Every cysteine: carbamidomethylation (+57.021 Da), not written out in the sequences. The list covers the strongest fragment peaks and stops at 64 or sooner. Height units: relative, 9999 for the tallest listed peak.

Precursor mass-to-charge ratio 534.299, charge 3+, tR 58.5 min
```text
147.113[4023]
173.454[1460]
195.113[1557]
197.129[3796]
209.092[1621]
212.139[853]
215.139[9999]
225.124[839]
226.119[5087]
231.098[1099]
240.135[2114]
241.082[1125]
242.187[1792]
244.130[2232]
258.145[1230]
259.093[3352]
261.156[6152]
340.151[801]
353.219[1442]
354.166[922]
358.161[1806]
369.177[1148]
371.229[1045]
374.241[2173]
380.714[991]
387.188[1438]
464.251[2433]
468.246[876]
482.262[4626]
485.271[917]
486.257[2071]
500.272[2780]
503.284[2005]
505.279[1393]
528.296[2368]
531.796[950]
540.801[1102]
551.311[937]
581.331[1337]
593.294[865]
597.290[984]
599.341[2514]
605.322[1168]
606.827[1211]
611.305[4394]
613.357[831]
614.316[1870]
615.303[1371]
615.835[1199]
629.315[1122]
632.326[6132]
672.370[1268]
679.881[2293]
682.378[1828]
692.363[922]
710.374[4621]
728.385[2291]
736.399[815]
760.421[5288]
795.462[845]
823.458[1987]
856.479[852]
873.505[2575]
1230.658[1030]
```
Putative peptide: EIKEEVLKEEINK [99%]
Modifications: none
Intensity explained: 74%
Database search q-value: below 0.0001
Source protein: Protein GrpE (grpE, Q8RH07)
Position in protein: 5-17
Residues whose order the peaks leave open: E1-I2
Fragment annotation: 147.113: y1+; 215.139: a2+; 225.124: b2-H2O+; 231.098: internal EE-CO; 240.135: internal KE-H2O; 241.082: internal EE-H2O; 242.187: internal IK; 244.130: y2-NH3+; 258.145: internal KE; 259.093: internal EE; 261.156: y2+; 340.151: internal EEV-H2O; 353.219: b3-H2O+; 358.161: internal EEV; 369.177: internal KEE-H2O; 371.229: b3+; 374.241: y3+; 380.714: y6++; 387.188: internal KEE; 482.262: b4-H2O+; 485.271: y4-H2O+; 486.257: y4-NH3+; 500.272: b4+; 503.284: y4+; 528.296: precursor-H2O+++; 540.801: b9-H2O++; 551.311: y9++; 605.322: b10-H2O++; 606.827: y10-H2O++; 611.305: b5-H2O+; 615.303: y5-NH3+; 615.835: y10++; 629.315: b5+; 632.326: y5+; 679.881: y11++; 710.374: b6-H2O+; 728.385: b6+; 760.421: y6+; 823.458: b7-H2O+; 856.479: y7-NH3+; 873.505: y7+; 1230.658: y10+

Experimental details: Species sampled: Fusobacterium nucleatum subsp. nucleatum ATCC 23726. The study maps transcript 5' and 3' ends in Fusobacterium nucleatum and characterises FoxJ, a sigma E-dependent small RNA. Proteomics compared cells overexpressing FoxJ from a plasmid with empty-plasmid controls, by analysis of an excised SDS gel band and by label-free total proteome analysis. Sample details: strain: ATCC 23726; material: cells; genome: NZ_CP028109.1. Proteins were digested with trypsin. Instrument: Orbitrap Fusion; fragmentation: HCD.